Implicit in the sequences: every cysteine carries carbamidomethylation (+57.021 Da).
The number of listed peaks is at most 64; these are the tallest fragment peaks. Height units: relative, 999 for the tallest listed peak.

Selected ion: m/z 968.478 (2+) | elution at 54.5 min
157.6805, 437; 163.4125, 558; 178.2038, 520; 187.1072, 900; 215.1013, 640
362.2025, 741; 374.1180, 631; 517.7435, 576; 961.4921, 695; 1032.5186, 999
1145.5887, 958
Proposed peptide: DVLNDSFLAIDEEINTK (confidence 0.90)
Molecular formula: C84H134N20O32
Theoretical neutral mass: 1934.9473 Da
Share of listed intensity explained: 73%
Backbone bonds with an ion: 5 of 16
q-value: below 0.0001
From protein: Protein phosphatase 2C homolog 1 (PTC1, P35182)
Taxon: Saccharomyces cerevisiae
Residues whose order the peaks leave open: D1-V2, L3-F7, I10-I14, N15-K17
Fragment matches:
- 362.2025: y3
- 961.4921: y8
- 1032.5186: y9
- 1145.5887: y10
- 215.1013: b2
- 187.1072: a2
- 374.1180: internal-DEE

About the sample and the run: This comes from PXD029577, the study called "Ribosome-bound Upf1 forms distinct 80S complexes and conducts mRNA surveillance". Organism of origin: Saccharomyces cerevisiae. Sample details: method: Orbitrap Fusion Lumos, C-terminal FLAG tag dataset. The digest was prepared with trypsin.